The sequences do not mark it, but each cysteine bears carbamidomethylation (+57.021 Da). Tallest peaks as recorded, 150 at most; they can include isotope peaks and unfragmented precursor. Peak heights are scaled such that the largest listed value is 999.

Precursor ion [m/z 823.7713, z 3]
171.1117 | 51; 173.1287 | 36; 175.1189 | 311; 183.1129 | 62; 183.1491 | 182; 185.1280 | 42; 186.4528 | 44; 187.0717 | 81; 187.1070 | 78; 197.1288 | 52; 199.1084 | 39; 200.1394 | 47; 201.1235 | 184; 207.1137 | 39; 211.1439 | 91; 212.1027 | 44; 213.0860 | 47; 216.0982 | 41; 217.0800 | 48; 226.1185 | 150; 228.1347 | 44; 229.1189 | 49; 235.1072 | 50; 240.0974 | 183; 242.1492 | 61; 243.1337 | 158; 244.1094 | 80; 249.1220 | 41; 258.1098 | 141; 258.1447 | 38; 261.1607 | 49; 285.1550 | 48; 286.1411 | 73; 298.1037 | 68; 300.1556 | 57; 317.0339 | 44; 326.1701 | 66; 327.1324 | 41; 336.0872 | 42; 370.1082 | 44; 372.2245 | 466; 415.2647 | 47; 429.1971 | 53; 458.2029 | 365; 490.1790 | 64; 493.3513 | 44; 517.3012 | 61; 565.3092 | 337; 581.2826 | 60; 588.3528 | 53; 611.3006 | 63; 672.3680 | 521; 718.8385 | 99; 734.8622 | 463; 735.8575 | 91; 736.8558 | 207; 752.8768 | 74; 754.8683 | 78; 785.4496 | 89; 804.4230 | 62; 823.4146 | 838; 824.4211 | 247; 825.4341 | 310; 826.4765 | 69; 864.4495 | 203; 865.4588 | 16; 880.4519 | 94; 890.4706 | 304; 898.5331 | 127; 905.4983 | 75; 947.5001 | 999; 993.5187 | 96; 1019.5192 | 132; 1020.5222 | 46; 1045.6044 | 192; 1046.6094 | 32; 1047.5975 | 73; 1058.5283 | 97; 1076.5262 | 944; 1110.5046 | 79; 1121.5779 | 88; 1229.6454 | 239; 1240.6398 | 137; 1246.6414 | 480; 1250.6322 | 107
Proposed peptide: GELETVLLGAEQPISQMTSLPQK
Conf.: strong
Formula: C107H181N27O37S | Calculated monoisotopic mass: 2468.2832 Da | Precursor error: +3.6 ppm | Backbone bonds with an ion: 8 of 22 | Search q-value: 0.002
Matched peaks:
| m/z | ion |
|---|---|
| 372.2245 | y3 +PQK |
| 804.4230 | y7 |
| 1019.5192 | y9 +SQ |
| 1229.6454 | y11 +PI |
| 864.4495 | y16++ |
| 187.0717 | b2 +GE |
| 300.1556 | b3 +L |
| 429.1971 | b4 +E |
| 1240.6398 | b12 |
| 258.1447 | y2-NH3 |
| 734.8622 | y13-H2O++ |
| 611.3006 | b6-H2O |
| 1020.5222 | y9 isotope |
Likely also present: DETSGLFLLPLSEAR, 2+, precursor 824.44. Ions: y1 175.1189, b5 490.1790, y6 672.3680, y7 785.4496, y8 898.5331, y9 1045.6044

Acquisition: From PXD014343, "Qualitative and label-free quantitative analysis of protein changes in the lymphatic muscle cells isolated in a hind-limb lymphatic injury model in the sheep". The biological material was derived from Ovis aries. Conditions of this sample: material: primary lymphatic muscle cells (cultured); medium: DMEM high glucose with 10% fetal bovine serum; pooling: cells pooled from three sheep by leg of origin. The proteins underwent trypsin digestion. These spectra were measured on Q Exactive.